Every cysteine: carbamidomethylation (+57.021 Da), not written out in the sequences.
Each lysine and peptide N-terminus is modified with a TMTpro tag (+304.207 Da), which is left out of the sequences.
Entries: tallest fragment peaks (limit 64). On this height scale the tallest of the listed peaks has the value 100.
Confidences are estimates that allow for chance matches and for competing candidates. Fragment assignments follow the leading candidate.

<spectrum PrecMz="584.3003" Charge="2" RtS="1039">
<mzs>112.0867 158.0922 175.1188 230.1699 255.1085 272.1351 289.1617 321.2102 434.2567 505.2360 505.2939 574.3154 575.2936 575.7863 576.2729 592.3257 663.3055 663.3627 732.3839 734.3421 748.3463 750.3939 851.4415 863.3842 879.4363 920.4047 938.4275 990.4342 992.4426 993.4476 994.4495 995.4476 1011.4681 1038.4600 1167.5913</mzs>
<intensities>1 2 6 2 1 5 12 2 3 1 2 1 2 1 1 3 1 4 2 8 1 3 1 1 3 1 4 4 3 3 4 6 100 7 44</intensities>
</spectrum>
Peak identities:
| m/z | ion |
|---|---|
| 1167.59 | precursor+ |
| 289.16 | y2+ |
| 734.34 | y7+ |
| 175.12 | y1+ |
| 272.14 | y2-NH3+ |
| 663.36 | b4+ |
| 879.44 | b6+ |
| 434.26 | b1+ |
| 750.39 | b5+ |
| 592.33 | b3+ |
| 505.29 | b2+ |
| 575.29 | precursor-H2O++ |
| 158.09 | y1-NH3+ |
| 732.38 | b5-H2O+ |
| 663.31 | y6+ |
| 575.79 | precursor-NH3++ |
| 576.27 | y5+ |
| 505.24 | y4+ |
| 851.44 | a6+ |
| 112.09 | imm. R-NH3 |
| 574.32 | b3-H2O+ |
Call: EASASENR
Probability correct: 99%
Mods: only the fixed ones; Intensity explained: 43%; Bond coverage: 7 of 7; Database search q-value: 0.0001; Organism: Mus musculus; Neutral mass: 1166.586 Da; Residues the ladder does not order: none

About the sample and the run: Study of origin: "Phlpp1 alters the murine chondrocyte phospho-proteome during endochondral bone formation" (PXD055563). This sample is of Mus musculus origin. Conditions of this sample: material: chondrocytes; extract: total protein (unenriched); fraction: 07. Protease: trypsin. Acquisition was done on Orbitrap Fusion Lumos.